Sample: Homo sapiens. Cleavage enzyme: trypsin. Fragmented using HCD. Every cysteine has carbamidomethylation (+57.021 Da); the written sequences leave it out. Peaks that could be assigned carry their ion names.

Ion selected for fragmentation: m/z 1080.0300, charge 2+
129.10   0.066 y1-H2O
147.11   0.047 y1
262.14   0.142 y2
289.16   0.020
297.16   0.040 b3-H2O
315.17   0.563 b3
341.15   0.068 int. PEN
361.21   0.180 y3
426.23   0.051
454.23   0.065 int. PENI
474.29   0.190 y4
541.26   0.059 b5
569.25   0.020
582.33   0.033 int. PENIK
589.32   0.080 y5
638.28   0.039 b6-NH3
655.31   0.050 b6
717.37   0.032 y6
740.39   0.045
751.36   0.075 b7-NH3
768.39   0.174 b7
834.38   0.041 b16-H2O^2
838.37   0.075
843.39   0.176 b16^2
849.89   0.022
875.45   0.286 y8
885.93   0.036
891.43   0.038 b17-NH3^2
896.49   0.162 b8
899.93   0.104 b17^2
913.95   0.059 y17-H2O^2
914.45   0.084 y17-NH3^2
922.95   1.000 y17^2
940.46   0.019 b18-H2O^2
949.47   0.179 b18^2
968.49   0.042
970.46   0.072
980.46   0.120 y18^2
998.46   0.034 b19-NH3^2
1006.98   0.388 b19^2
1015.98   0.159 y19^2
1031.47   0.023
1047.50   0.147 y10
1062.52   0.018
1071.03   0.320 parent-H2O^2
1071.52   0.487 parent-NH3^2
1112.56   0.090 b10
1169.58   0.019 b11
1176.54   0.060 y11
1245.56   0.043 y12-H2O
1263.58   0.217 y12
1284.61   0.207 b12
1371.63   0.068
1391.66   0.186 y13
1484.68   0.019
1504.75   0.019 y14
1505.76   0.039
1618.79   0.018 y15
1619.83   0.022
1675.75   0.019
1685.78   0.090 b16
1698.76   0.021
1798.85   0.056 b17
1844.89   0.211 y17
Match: KADPENIKSEGDGTQDIVDK (confidence 99%)
Modified residues: none
Monoisotopic mass: 2158.0390 Da
Precursor error: +3.0 ppm
Neutral mass: 2158.045 Da
Residues the ladder does not order: P4-E5, G13-T14